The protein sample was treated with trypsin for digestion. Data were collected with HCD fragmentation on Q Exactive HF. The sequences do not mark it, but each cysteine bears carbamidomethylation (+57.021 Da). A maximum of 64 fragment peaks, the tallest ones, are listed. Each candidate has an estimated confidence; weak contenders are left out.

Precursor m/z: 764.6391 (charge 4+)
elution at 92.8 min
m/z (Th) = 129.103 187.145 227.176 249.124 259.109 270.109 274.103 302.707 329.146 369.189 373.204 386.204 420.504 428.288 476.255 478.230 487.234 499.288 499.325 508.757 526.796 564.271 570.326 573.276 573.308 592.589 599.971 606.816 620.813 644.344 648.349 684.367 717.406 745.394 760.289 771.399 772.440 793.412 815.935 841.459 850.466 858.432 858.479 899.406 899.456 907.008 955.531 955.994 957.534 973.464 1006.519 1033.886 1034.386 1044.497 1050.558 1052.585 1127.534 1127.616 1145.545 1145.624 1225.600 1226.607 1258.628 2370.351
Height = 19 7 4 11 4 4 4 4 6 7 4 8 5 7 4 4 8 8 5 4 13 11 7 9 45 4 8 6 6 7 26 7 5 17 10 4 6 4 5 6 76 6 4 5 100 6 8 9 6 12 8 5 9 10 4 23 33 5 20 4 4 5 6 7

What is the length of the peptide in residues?
Residue count: 28.

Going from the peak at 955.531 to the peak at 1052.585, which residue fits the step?
Here the gap is 97.054, a match for proline (P) with its residue mass of 97.053.

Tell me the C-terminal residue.
Lysine (K).

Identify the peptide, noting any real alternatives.
* KQELANSSDATLPDRPLS[Phospho]PPLTAPPTMK, probability 0.99

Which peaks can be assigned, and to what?
129.103  y1-H2O
274.103  internal SDA
369.189  internal PDR
373.204  y7++
386.204  b3
476.255  y4
478.230  b9-H2O++
487.234  b9++
499.288  b4
526.796  y10++
564.271  b11-H2O++
570.326  b5
573.276  b11++
573.308  y5
599.971  y16+++
620.813  b12-H2O++
644.344  y6
684.367  b6
745.394  y7
771.399  b7
793.412  y14++
850.466  y16-H3PO4++
858.432  b8
858.479  y8
899.456  y16++
907.008  y17-H3PO4++
955.531  y9
955.994  y17++
957.534  y18-H3PO4++
973.464  b9
1006.519  y18++
1044.497  b10
1052.585  y10
1127.534  b11-H2O
1145.545  b11
1258.628  b12

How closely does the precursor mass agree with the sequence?
The expected m/z is 764.6347, making the error +5.8 ppm.

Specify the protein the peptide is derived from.
Rap1 GTPase-activating protein 2 (RAP1GAP2, Q684P5), residues 28 to 55.

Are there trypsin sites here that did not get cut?
The sequence shows 1: after K1.